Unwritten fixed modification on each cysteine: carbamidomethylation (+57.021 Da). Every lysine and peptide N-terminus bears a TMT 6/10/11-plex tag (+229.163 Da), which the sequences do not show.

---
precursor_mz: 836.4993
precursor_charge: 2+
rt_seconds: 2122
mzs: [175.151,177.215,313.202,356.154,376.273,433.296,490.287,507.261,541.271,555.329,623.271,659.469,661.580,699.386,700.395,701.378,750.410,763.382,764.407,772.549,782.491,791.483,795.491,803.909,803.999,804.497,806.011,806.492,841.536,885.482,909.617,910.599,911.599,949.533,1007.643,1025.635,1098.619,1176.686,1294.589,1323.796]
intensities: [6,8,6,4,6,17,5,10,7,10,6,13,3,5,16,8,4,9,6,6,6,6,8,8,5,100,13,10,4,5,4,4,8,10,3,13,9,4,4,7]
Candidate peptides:
* M(ox)ITGDHLLIGK (almost certain)
Modifications: oxidation on M1
Formula: C69[13C]8H132N16[15N]2O20S
Mass error: +2.7 ppm
Backbone bonds with an ion: 6 of 10
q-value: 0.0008
Interpreted peaks: 376.273 (y1) | 433.296 (y2) | 490.287 (b2) | 507.261 (b7++) | 659.469 (y4) | 699.386 (b5-CH4SO) | 763.382 (b5) | 772.549 (y5) | 804.497 (precursor-CH4SO++) | 909.617 (y6) | 949.533 (b7-CH4SO)

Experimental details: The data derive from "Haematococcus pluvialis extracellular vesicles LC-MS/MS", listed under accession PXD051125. The sample: organism: Haematococcus pluvialis; material: extracellular vesicles from culture medium; treatment: high light (350 µmol/m2/s) and sodium acetate (45 mM) stress; extract: exosome protein extraction kit, tryptic peptides; method: TMT labelling, HPLC fractionation, LC-MS/MS. Cleaved with trypsin.